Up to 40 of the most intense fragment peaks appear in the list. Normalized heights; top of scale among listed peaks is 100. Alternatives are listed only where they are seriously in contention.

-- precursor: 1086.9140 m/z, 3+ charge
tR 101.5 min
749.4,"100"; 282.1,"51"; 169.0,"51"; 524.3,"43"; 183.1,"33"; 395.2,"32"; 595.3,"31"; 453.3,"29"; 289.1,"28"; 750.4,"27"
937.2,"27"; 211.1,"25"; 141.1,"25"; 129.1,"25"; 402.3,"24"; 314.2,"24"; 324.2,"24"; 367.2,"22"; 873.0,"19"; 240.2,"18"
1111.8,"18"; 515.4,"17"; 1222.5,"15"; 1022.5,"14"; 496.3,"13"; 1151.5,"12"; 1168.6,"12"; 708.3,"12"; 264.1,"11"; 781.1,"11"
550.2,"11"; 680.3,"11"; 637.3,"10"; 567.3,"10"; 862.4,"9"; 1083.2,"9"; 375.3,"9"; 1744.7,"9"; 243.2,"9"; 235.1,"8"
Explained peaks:
289.1,y3+ +GGR
402.3,y4+ +L
515.4,y5+ +L
749.4,y7+ +PH
375.3,y7++
862.4,y8+ +I
1022.5,y9+ +C[Carbamidomethyl]
1151.5,y10+ +E
1222.5,y11+ +A
781.1,y14++ +PIQ
550.2,y15+++ +S
873.0,y16++ +P
937.2,y17++ +K
1083.2,y19++ +YE
1111.8,y20++ +G
1168.6,y21++ +L
169.0,b2+ +AP
282.1,b3+ +I
395.2,b4+ +L
524.3,b5+ +E
595.3,b6+ +A
708.3,b7+ +L
264.1,b3-H2O+
141.1,a2+
367.2,a4+
496.3,a5+
567.3,a6+
680.3,a7+
750.4,y7+ isotope
Rank 1: APILEALTDLGYEKPSPIQAEC[Carbamidomethyl]IPHLLGGR, very strong
Error: +2.6 ppm

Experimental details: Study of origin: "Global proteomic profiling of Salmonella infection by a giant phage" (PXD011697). This one is from Salmonella phage SPN3US. Sample details: material: cells; medium: M9CA medium with glucose. Cleavage enzyme: trypsin. The measurements were made on Orbitrap Fusion Lumos. Expect fragment mass errors of up to 0.5 m/z.